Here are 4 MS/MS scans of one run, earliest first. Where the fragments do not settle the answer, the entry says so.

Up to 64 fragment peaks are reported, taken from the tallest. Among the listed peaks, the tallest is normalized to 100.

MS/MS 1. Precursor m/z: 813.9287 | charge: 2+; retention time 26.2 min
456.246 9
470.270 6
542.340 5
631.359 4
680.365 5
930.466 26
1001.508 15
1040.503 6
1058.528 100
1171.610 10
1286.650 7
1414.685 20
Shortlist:
1. VLENLGADPSNIRTQ (90%)
Mods: none; Calculated mass: 1625.8373 Da; Measured neutral mass: 1625.843 Da; Stretches of unproven order: V1-L2, E3-N4, D8-S10, N11-Q15
Fragment ions:
631.359 y5
930.466 y8 +DPS
1001.508 y9 +A
1058.528 y10 +G
1171.610 y11 +L
1414.685 y13 +EN
456.246 b4
1040.503 y10-H2O
680.365 b7-NH3

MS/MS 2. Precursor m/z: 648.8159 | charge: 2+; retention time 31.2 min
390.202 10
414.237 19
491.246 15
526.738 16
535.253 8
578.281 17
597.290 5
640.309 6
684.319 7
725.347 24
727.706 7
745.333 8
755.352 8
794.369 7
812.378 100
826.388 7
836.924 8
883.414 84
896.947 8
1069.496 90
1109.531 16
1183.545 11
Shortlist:
1. LNWASFSTGE(cam)K (55%)
2. LNWASFSTGEK(cam) (15%)
Localization is not certain.
Measured neutral mass: 1295.617 Da
Fragment ions, assuming the first:
390.202 y3 +GE(cam)K
491.246 y4 +T
578.281 y5 +S
725.347 y6 +F
812.378 y7 +S
883.414 y8 +A
1069.496 y9 +W
535.253 y9²⁺
1183.545 y10 +N
794.369 y7-H2O
526.738 y9-NH3²⁺
640.309 precursor-NH3²⁺

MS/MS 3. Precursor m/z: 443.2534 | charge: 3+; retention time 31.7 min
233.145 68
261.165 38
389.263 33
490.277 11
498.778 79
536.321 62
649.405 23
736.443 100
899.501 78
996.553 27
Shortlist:
1. LFAPYSIFK(cam)GK (65%)
2. LFAPYSIFKGK(cam) (5%)
Localization is not certain.
Measured neutral mass: 1326.738 Da
Fragment ions, assuming the first:
536.321 y4
649.405 y5 +I
736.443 y6 +S
899.501 y7 +Y
996.553 y8 +P
498.778 y8²⁺

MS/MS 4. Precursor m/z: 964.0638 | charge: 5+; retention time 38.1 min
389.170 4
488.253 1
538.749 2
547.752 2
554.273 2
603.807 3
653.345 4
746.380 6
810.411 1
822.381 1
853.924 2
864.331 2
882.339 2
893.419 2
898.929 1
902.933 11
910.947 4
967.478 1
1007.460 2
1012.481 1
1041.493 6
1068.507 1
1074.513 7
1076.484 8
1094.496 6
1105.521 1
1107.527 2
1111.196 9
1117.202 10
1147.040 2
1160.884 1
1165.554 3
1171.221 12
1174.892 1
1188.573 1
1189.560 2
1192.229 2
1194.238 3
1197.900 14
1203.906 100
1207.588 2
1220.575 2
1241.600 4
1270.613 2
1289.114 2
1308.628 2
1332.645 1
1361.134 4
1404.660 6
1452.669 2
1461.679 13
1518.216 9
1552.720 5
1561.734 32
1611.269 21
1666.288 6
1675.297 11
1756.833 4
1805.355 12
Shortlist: unassigned
Measured neutral mass: 4815.283 Da

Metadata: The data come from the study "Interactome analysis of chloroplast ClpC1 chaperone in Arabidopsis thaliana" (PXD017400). The sample derives from Arabidopsis thaliana. Recorded for this sample: material: rosette leaf, StrepTactin affinity eluate. Proteins were proteolysed with trypsin. Instrument | Q Exactive.